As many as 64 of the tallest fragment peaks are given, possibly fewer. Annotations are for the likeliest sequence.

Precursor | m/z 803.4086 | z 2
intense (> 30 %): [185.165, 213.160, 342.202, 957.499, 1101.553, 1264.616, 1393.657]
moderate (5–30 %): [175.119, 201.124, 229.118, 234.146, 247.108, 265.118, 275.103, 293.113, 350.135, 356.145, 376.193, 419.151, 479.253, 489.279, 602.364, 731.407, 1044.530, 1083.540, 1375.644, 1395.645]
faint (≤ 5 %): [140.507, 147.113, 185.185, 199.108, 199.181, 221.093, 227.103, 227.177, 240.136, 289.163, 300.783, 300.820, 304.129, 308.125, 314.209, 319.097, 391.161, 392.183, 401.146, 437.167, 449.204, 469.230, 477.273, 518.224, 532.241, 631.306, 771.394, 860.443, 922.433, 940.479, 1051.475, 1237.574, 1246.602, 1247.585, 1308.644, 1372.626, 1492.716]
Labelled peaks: y1 = 175.119 | a2 = 185.165 | internal PE-CO = 199.108 | internal LL-CO = 199.181 | internal LS = 201.124 | b2 = 213.160 | internal YG = 221.093 | internal PE = 227.103 | internal LL = 227.177 | internal VE = 229.118 | internal EY-CO = 265.118 | internal EY-H2O = 275.103 | y2 = 289.163 | internal EY = 293.113 | internal YGS = 308.125 | a3 = 314.209 | b3 = 342.202 | internal EYG = 350.135 | internal PEE = 356.145 | y3 = 376.193 | internal VEY = 392.183 | internal EYGS = 437.167 | internal VEYG = 449.204 | internal PEEL = 469.230 | y8++ = 479.253 | y4 = 489.279 | y5 = 602.364 | b6-H2O = 631.306 | y6 = 731.407 | y7 = 860.443 | y8-NH3 = 940.479 | y8 = 957.499 | y9 = 1044.530 | y10-H2O = 1083.540 | y10 = 1101.553 | y11-H2O = 1246.602 | y11-NH3 = 1247.585 | y11 = 1264.616 | y12-H2O = 1375.644 | y12 = 1393.657 | y13 = 1492.716
Likeliest peptide: IVEYGSPEELLSNR
Estimated confidence: 0.99
PTMs: none
Molecular formula: C70H112N18O25
Error: -1.2 ppm
Cleavages seen: 13 of 13
Observed mass: 1604.803 Da
Stretches of unproven order: none

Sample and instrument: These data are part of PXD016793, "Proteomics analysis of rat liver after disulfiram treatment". This sample is of Rattus norvegicus origin. Recorded for this sample: strain: Sprague-Dawley; material: liver; treatment: disulfiram; dose: 100 mg/kg body weight; medium: standard diet; time: 12 weeks. Peptides were produced with trypsin as the protease. Which instrument and fragmentation? Q Exactive and HCD.